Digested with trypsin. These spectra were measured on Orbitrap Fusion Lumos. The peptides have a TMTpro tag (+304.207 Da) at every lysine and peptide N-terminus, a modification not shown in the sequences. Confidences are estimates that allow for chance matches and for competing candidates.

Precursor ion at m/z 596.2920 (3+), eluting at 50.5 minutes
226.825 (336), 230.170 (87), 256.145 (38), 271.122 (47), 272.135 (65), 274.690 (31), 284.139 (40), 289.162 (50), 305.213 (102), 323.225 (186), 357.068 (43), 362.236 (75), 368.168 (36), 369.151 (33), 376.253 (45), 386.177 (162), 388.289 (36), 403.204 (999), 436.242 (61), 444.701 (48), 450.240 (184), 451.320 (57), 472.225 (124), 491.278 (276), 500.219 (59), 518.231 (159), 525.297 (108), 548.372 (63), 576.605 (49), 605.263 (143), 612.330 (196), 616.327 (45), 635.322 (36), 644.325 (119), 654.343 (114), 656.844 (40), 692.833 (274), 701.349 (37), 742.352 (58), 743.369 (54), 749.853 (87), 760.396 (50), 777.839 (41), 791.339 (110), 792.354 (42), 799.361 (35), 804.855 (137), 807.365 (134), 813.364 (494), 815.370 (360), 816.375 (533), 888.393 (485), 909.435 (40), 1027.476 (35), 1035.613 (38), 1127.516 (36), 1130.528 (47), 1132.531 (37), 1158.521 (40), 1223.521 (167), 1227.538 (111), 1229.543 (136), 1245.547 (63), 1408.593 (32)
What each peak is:
y2 +NR: 289.162
y3 +N: 403.204
y4 +N(+0.98): 518.231
y5 +S: 605.263
y6 +W: 791.339
y7 +P: 888.393
y7^2: 444.701
b1 +G: 362.236
b2 +Y: 525.297
b3 +S: 612.330
b4 +M: 743.369
b5^2 +R: 450.240
b8^2 +PWS: 635.322
b9^2 +N(+0.98): 692.833
b10^2 +N: 749.853
y2-NH3: 272.135
y3-NH3: 386.177
y4-H2O: 500.219
y8-NH3: 1027.476
y10-NH3: 1245.547
y11-NH3: 1408.593
int PW-CO: 256.145
int PW: 284.139
intact tag: 305.213
Matches:
1) GYSMRPWSN(+0.98)NNR	99%
Theoretical neutral mass: 1785.8541 Da
Precursor error: +0.0 ppm
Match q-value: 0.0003
Observed mass: 1785.854 Da
Order not fixed by the main ion series: N11-R12